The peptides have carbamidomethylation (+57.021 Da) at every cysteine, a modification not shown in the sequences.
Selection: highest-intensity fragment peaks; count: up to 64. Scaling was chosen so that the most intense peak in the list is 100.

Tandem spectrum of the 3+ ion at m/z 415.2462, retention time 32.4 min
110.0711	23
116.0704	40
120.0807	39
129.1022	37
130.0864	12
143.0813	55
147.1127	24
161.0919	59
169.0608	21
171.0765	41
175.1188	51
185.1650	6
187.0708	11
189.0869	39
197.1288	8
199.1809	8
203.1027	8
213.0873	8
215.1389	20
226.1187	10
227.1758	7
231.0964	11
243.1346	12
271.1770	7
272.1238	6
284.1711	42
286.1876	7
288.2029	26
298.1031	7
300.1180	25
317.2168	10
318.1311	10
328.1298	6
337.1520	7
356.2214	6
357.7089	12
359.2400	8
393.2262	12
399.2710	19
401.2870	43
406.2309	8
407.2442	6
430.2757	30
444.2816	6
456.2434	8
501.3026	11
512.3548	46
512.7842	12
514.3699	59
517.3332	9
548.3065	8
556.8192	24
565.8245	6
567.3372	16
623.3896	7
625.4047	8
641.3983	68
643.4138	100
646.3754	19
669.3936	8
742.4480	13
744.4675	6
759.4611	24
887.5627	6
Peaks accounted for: y1 +K (147.1127); y3 +GL (317.2168); y5 +SI (517.3332); y6 +E (646.3754); y7 +I (759.4611); y8 +K (887.5627); y8²⁺ (444.2816); y9²⁺ +N (501.3026); y10²⁺ +E (565.8245); b2 +IE (243.1346); y1-H2O (129.1022); y1-NH3 (130.0864); y10-H2O²⁺ (556.8192); a2 (215.1389)
First choice: IENKIESIGLK
Conf.: 0.99
Other possibilities: none in contention
Chemical formula: C55H98N14O18 | Calculated monoisotopic mass: 1242.7184 Da | Precursor mass error: -1.3 ppm | Explained intensity: 17% | Bond coverage: 8 of 10 | Neutral mass: 1242.717 Da | Stretches of unproven order: S7-I8, G9-L10

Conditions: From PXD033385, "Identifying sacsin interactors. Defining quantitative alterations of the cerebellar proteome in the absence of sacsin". The study covers Homo sapiens and Mus musculus. Sample details: strain: C57BL/6; material: cerebellum; genotype: wild type; extract: whole tissue lysate (8 M urea); method: Orbitrap Exploris 480. Digestion was done with trypsin. Precursor fragmentation: HCD.